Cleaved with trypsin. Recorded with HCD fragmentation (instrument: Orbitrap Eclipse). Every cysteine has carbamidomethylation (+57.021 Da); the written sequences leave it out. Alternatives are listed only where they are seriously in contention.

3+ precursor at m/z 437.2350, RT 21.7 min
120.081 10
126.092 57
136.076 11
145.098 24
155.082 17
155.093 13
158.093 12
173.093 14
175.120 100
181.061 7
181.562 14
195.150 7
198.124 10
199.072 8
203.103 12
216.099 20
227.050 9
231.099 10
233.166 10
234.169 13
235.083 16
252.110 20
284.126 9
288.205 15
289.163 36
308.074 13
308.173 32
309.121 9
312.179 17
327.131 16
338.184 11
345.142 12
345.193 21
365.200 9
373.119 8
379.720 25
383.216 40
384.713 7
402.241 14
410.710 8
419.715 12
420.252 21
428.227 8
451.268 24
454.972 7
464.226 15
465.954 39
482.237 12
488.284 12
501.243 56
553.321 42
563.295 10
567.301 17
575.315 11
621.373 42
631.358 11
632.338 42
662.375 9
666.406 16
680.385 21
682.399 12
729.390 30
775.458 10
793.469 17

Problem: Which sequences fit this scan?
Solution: HK[Acetyl]SSVPGSAELR 0.95

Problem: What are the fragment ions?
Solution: imm. K(ac)-17 = 126.092, y(1)-17 = 158.093, y(1) = 175.120, internal GSA = 216.099, y(2) = 288.205, b(2) = 308.173, internal GSAE = 345.142, y(7)^2+ = 365.200, b(4)-18 = 464.226, b(4) = 482.237, y(4) = 488.284, b(5)-18 = 563.295, y(5) = 575.315, y(6) = 632.338, y(7) = 729.390